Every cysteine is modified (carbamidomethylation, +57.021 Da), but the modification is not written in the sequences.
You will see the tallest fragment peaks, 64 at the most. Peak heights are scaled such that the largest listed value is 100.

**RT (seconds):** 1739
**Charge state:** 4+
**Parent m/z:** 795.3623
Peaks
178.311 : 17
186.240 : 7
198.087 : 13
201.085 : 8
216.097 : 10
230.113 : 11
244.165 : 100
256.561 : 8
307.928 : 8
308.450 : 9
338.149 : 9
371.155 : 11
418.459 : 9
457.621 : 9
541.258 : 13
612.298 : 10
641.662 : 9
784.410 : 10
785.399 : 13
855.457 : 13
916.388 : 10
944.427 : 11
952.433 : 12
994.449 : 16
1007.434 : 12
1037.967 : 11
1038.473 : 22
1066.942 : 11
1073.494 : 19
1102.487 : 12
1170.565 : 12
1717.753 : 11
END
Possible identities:
* AGSAETESATQASTDN[Deamidated]SPSSKAEDAPAKEDPK - fairly confident
Molecular formula: C127H204N36O59; Precursor mass error: +4.1 ppm; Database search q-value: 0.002; Neutral mass: 3177.420 Da; Residues the ladder does not order: A1-S3, A4-Q11, T14-S17, P18-K21, A22-D24, P26-D30, P31-K32
Explained peaks: 244.165 y(2); 784.410 y(7); 855.457 y(8); 1170.565 y(11); 785.399 y(15)++; 994.449 y(19)++; 1037.967 y(20)++; 1073.494 y(21)++; 216.097 b(3); 541.258 y(10)-H2O++; 198.087 b(3)-H2O; 201.085 internal AE; 230.113 internal TQ; 1038.473 y(20)++ iso1

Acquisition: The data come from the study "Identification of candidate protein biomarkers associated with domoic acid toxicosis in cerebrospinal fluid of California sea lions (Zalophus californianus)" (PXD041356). The analysed material came from Zalophus californianus. Sample conditions: material: cerebrospinal fluid; setting: stranded animals in rehabilitation, collected post-mortem. Cleavage enzyme: trypsin. The instrument used was Orbitrap Fusion Lumos.